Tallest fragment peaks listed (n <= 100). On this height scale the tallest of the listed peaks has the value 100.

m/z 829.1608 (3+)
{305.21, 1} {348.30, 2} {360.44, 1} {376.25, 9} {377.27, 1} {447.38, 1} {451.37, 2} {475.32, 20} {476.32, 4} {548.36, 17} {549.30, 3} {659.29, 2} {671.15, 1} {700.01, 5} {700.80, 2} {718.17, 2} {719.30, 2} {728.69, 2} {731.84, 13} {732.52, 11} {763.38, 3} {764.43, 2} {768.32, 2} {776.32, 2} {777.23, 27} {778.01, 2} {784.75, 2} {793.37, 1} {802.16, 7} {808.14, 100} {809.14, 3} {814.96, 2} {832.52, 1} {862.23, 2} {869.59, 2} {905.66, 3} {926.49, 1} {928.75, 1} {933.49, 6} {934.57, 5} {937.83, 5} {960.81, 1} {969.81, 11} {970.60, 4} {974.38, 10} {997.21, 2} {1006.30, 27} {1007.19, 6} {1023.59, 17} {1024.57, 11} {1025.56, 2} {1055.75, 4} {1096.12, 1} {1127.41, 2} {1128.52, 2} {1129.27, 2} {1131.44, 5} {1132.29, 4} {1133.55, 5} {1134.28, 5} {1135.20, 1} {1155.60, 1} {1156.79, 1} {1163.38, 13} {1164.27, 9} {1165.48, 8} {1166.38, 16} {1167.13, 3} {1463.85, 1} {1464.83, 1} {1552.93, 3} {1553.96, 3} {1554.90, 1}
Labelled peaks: y8++ = 777.23, y12++ = 1006.30, b2 = 475.32, y2 = 548.36, y6 = 1023.59, b8++ = 731.84, b12++ = 969.81, y6 M+1 = 1024.57, b1 = 376.25, b6 = 933.49, b6 M+1 = 934.57, y13++ = 1055.75, b2 M+1 = 476.32, y2 M+1 = 549.30, y4 = 763.38, b11++ = 905.66, y8 = 1552.93, y8 M+1 = 1553.96, y4 M+1 = 764.43, b1 M+1 = 377.27
Sequence: (tmtpro)-AVPM(ox)LTPK(tmtpro)PYSQPK(tmtpro)
Match confidence: secure
Calculated monoisotopic mass: 2484.4596 Da
Share of listed intensity explained: 41%
Cleavages seen: 7 of 13
Protein: LIM and calponin homology domains-containing protein 1 (LIMCH1, Q9UPQ0)
Protein's organism: Homo sapiens
Observed mass: 2484.461 Da

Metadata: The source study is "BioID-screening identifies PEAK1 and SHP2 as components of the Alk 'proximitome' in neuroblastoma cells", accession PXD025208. Organism: Homo sapiens. The sample: strain: neuroblastoma cell line expressing inducible ALK-BirA*; material: cells; extract: streptavidin pull-down of biotinylated proteins. The sample was digested using trypsin. Peptides were fragmented with CID and the spectra were recorded on Orbitrap Fusion Lumos. The fragment scans are low resolution (about ±0.5 m/z).